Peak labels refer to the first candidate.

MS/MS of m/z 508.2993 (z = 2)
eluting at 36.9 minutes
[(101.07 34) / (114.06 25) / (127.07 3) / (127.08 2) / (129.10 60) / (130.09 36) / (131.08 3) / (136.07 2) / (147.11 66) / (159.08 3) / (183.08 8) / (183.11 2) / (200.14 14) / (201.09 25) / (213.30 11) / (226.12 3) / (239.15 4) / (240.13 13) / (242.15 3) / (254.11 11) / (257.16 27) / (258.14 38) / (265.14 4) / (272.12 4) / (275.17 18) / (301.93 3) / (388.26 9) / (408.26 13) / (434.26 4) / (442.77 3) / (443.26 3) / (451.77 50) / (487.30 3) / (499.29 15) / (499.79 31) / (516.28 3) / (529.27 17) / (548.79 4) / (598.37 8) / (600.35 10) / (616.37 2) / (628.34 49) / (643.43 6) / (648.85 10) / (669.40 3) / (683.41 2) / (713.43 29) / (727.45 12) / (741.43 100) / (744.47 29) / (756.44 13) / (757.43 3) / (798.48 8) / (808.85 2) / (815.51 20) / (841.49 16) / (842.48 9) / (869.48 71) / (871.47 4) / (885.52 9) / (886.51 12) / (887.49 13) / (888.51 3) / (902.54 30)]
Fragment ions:
- 101.07: imm Q
- 114.06: b1
- 129.10: y1-H2O
- 130.09: y1-NH3
- 131.08: SA-CO internal
- 147.11: y1
- 159.08: SA internal
- 183.08: b2-H2O
- 201.09: b2
- 242.15: IQ internal
- 254.11: b3-H2O
- 257.16: y2-H2O
- 258.14: y2-NH3
- 265.14: b5++
- 272.12: b3
- 275.17: y2
- 388.26: y3
- 408.26: y7++
- 442.77: y8-H2O++
- 443.26: y8-NH3++
- 451.77: y8++
- 499.29: precursor-H2O++
- 499.79: precursor-NH3++
- 529.27: b5
- 600.35: a6
- 628.34: b6
- 643.43: y5
- 713.43: a7
- 727.45: y6-NH3
- 741.43: b7
- 744.47: y6
- 798.48: y7-NH3
- 815.51: y7
- 841.49: a8
- 869.48: b8
- 885.52: y8-NH3
- 902.54: y8
Candidates, best first:
#1 [Acetyl]-ASATRVIQK, 99%
Molecular formula: C43H78N14O14 | Theoretical neutral mass: 1014.5822 Da | Source protein: NADH dehydrogenase [ubiquinone] 1 alpha subcomplex subunit 7 (Ndufa7, Q9Z1P6) | Residues: 2-10 | Organism: Mus musculus | Residues whose order the peaks leave open: none

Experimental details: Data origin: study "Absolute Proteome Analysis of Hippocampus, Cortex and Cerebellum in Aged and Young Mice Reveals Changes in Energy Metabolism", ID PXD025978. Species of origin: Mus musculus. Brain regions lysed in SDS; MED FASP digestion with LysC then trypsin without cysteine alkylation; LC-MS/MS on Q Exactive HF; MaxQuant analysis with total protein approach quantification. Sample conditions: strain: C57BL/10J; extract: SDS lysate, MED FASP LysC and trypsin digest. The protein sample was treated with trypsin for digestion. Precursors were fragmented using HCD; instrument: Q Exactive HF.